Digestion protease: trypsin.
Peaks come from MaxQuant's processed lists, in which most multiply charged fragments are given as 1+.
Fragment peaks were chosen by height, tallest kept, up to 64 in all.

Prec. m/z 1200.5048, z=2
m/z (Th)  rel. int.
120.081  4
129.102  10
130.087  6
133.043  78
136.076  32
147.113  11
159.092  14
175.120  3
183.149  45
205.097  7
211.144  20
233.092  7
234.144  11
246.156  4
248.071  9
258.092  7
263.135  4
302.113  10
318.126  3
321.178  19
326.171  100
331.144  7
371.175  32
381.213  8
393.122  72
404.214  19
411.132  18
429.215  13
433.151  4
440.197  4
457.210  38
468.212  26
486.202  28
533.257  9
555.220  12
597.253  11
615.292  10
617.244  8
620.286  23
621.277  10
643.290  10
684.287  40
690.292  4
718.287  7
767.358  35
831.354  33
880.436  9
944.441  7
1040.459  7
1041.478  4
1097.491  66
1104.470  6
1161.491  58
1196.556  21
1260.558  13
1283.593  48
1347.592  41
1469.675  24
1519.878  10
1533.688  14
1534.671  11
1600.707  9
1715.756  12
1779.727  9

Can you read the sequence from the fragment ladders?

The precursor ion (m/z 1200.5048, charge 2+) has a neutral mass of 2398.995 Da.

Take water plus a proton (19.018) as the start and read the y series from the C-terminus:
y1 147.113: +128.095 = K
y2 234.144: +87.031 = S
y3 321.178: +87.034 = S
y4 468.212: +147.034 = M(+15.99)
y5 597.253: +129.041 = E
y6 684.287: +87.034 = S
y7 831.354: +147.067 = F
y8 944.441: +113.087 = L/I
y9 1104.470: +160.029 = C(+57.02)
y10 1161.491: +57.021 = G
y11 1260.558: +99.067 = V
y12 1347.592: +87.034 = S
y 1779.727: +432.135 = a stretch of undetermined residues
End of the y ladder to MH+: 620.28 = a stretch of undetermined residues

Result: {620.28}{432.135}SVGC[Carbamidomethyl]LFSEM[Oxidation]SSK, incomplete where a mass is shown. Leu and Ile weigh the same, so both are written L.

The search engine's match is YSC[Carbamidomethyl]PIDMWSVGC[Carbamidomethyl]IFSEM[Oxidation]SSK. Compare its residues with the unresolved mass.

620.28: YSC[Carbamidomethyl]PI, 620.263 by calculation
432.135: DMW, 432.147 by calculation
Total: 2398.994 Da calculated, 2398.995 Da from the precursor.

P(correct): 0.99
Fragment assignments: internal-PID (326.171), immonium C(cam) (133.043), b_3-H2O (393.122), y_10-CH4SO (1097.491), y_10 (1161.491), y_12-CH4SO (1283.593), y_12 (1347.592), y_6 (684.287), internal-PIDM (457.210), y_7-CH4SO (767.358), y_7 (831.354), internal-C[Carbamidomethyl]PI (371.175), immonium Y (136.076), internal-C[Carbamidomethyl]PID (486.202), y_4 (468.212), y_13-CH4SO (1469.675), y_6-CH4SO (620.286), y_11-CH4SO (1196.556), y_3 (321.178), y_4-CH4SO (404.214), b_3 (411.132), immonium W (159.092), y_11 (1260.558), y_1 (147.113), y_2 (234.144), y_5 (597.253), internal-PIDMW (643.290), y_1-H2O (129.102), y_15 (1779.727), y_5-CH4SO (533.257), y_14-CH4SO (1600.707), y_8-CH4SO (880.436), internal-GC[Carbamidomethyl]I (331.144), b_2-H2O (233.092), y_8 (944.441), b_6-H2O (718.287), y_1-NH3 (130.087), y_9 (1104.470), internal-DMW (433.151), immonium F (120.081)